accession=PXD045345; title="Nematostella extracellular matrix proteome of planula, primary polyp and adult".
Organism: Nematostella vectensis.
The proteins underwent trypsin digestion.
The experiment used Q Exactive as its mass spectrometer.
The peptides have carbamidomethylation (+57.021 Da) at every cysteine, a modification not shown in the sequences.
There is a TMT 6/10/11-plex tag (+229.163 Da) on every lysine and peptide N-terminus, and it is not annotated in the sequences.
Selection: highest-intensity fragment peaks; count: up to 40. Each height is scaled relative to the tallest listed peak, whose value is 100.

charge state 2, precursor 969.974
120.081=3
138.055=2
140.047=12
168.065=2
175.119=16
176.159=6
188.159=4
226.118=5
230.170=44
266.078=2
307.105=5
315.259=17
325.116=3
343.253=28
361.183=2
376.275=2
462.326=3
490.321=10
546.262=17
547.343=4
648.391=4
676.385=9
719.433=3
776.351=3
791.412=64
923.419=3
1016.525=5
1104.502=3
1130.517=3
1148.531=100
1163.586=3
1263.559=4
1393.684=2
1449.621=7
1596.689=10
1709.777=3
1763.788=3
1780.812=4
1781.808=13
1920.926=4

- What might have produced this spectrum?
  LFGEDPQFTEGQGER
Reliability: near certain, 99%

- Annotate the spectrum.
  1148.531: y10; 791.412: b5; 230.170: whole tag; 343.253: b1; 315.259: a1; 546.262: y5; 175.119: y1; 490.321: b2; 1596.689: y14; 676.385: b4; 1449.621: y13; 1016.525: b7; 226.118: int. PQ; 547.343: b3; 1263.559: y11; 648.391: a4; 1130.517: y10-H2O; 120.081: immonium F; 776.351: y7; 923.419: y8; 1163.586: b8; 462.326: a2; 1393.684: b10; 361.183: y3

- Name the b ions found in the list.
  b1, b2, b3, b4, b5, b7, b8 and b10.

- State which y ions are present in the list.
  y1, y3, y5, y7, y8, y10, y11, y13 and y14.

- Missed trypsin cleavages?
  There are none.